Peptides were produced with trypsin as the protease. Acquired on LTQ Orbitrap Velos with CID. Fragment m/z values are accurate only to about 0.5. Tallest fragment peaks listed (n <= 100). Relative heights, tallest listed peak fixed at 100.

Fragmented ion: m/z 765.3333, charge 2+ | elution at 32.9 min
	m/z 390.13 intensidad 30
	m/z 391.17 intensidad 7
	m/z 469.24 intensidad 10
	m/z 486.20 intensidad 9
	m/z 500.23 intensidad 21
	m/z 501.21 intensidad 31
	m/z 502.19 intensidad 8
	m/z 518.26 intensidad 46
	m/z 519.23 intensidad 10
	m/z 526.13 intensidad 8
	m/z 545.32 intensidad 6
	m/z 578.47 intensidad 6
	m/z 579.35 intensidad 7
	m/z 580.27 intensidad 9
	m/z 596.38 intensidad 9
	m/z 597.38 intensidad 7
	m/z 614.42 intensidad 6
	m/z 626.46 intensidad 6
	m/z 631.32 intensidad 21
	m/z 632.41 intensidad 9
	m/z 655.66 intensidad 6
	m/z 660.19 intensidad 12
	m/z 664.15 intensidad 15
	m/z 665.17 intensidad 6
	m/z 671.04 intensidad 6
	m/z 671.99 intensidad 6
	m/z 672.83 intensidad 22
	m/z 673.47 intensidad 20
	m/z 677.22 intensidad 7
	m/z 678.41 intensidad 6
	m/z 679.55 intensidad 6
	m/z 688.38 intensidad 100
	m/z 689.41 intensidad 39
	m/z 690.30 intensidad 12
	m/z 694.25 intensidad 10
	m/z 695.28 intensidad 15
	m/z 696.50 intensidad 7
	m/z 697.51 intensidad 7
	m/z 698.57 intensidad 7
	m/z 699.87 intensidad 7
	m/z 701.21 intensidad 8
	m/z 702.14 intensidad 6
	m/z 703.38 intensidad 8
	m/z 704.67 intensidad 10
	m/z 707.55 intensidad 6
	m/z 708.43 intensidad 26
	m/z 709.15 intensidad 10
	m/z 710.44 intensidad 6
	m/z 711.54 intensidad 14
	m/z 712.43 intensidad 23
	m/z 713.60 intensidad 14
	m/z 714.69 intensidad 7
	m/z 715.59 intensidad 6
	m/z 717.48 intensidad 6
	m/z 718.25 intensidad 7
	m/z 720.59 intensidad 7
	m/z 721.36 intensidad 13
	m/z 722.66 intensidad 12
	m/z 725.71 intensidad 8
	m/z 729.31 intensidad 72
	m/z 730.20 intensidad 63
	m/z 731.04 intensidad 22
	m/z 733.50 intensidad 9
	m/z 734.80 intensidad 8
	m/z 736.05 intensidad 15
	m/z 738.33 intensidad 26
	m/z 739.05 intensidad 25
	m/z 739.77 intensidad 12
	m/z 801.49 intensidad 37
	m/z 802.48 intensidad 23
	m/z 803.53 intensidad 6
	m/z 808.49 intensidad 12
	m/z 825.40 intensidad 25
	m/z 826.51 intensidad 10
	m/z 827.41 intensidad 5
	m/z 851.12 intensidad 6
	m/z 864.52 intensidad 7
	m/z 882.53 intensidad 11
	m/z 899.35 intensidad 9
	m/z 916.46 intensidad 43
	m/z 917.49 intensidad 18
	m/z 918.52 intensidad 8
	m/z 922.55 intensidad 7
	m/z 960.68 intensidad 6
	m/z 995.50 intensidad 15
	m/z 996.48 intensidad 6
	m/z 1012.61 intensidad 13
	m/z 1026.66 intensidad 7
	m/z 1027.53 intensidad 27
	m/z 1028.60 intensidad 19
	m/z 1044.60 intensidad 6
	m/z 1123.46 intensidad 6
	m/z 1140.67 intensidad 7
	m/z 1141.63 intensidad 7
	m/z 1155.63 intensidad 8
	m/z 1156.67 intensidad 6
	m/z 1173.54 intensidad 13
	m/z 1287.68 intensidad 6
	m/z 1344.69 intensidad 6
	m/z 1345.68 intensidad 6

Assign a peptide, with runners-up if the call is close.
NAGNEQDLGIQY[+79.9663]K 99%

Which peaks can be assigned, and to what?
- 688.38: y5
- 729.31: b7
- 518.26: y3
- 916.46: y7
- 689.41: y5 13C
- 801.49: y6
- 501.21: y3-17
- 390.13: y2
- 1027.53: y8-17
- 708.43: y12^2
- 825.40: b8-17
- 802.48: y6 13C
- 672.83: y11^2
- 500.23: y3-18
- 631.32: y4
- 1028.60: y8-17 13C
- 917.49: y7 13C
- 995.50: b10-17
- 1012.61: b10
- 1173.54: y9
- 519.23: y3 13C
- 826.51: b8-17 13C
- 469.24: b5-17
- 486.20: b5
- 632.41: y4 13C
- 899.35: b9
- 596.38: b6-18
- 502.19: y3-17 13C
- 1155.63: y9-18
- 391.17: y2 13C
- 1140.67: b11
- 1345.68: y11 13C
- 1287.68: y10
- 996.48: b10-17 13C
- 1344.69: y11
- 1044.60: y8
- 1123.46: b11-17
- 1156.67: y9-18 13C